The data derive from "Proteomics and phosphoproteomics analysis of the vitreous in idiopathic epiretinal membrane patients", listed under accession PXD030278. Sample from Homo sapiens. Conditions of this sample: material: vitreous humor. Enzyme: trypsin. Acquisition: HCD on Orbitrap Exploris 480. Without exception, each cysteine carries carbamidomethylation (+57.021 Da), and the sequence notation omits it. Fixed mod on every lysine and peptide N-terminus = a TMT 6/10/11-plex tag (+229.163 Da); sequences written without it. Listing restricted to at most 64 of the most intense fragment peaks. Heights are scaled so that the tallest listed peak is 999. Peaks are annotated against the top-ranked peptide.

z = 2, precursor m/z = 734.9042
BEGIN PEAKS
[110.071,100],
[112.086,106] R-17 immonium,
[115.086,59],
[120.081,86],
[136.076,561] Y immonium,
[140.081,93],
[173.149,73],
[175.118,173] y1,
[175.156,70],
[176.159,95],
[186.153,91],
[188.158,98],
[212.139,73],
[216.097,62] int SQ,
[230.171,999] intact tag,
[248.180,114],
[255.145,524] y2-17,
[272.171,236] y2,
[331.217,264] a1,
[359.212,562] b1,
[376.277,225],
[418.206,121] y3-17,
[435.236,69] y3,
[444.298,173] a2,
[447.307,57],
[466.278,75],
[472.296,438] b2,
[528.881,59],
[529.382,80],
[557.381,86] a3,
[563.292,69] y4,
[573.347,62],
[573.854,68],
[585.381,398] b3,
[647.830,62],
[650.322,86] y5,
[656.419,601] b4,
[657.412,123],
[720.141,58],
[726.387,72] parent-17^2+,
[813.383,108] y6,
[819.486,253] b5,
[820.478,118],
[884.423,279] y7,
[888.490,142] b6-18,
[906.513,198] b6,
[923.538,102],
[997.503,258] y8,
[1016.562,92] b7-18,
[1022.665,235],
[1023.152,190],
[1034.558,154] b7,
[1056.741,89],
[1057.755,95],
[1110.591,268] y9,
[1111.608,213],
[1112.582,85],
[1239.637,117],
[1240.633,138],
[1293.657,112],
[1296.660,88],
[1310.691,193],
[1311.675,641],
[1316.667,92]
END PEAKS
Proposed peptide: ELIAYSQYPR
Confidence in the match: confident
Lower-ranked matches: none close
Modifications: only the fixed ones; Formula: C65[13C]4H106N15[15N]O19; Monoisotopic mass: 1467.7925 Da; Precursor error: +0.9 ppm; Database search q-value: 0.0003; Precursor neutral mass: 1467.794 Da